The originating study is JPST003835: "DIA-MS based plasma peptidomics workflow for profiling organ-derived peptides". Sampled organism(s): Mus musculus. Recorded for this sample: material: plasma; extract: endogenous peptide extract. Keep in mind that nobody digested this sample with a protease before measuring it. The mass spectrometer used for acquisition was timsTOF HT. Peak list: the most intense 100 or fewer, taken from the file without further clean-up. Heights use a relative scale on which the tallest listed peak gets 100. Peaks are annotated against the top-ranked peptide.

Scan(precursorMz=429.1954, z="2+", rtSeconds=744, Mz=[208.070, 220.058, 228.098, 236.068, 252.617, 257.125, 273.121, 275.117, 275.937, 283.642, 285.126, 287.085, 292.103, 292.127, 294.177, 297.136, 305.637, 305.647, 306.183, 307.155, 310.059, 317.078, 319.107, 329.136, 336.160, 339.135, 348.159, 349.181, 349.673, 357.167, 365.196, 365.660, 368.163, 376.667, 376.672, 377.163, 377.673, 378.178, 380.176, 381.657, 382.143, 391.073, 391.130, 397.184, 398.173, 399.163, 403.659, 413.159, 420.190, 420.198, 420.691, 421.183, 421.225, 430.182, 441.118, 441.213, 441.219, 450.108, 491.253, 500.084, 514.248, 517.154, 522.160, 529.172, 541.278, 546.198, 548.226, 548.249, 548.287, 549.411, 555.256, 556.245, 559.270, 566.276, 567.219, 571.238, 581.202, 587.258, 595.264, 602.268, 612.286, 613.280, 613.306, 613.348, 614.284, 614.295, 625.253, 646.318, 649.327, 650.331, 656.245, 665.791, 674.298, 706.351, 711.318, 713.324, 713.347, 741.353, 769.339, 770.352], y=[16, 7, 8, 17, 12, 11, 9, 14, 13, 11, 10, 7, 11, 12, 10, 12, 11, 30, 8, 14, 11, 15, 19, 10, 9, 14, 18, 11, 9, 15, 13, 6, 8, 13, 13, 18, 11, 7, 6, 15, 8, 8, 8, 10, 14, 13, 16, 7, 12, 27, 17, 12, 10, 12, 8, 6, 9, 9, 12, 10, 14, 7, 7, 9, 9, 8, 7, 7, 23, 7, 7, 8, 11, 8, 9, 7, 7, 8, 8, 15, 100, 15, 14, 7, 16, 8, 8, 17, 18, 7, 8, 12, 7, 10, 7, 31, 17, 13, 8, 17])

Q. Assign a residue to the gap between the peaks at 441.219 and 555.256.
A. The peaks are 114.037 apart, matching asparagine (N) with residue mass 114.043.

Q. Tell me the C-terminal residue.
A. The residue is phenylalanine (F).

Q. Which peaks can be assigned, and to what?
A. b(3)-H2O 228.098, internal-TGN 273.121, y(2) 294.177, internal-GNM[Oxidation] 319.107, y(6)-H2O++ 348.159, y(6)++ 357.167, y(7)-H2O++ 376.672, y(7)-NH3++ 377.163, b(5)-H2O 399.163, p-H2O++ 420.190, y(3) 441.219, b(6)-H2O 546.198, y(4) 555.256, y(5)-NH3 595.264, y(5) 612.286, y(6)-CH4SO 649.327, y(6)-CH4SO isotope 650.331, b(7)-H2O 674.298, y(7)-CH4SO 706.351, y(6) 713.324, y(7) 770.352

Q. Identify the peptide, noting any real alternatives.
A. SGTGNM[Oxidation]KF (firm)

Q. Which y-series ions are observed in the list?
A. y2, y3, y4, y5, y6 and y7.

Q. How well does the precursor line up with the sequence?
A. m/z calculated: 429.1947. Resulting error: +1.6 ppm.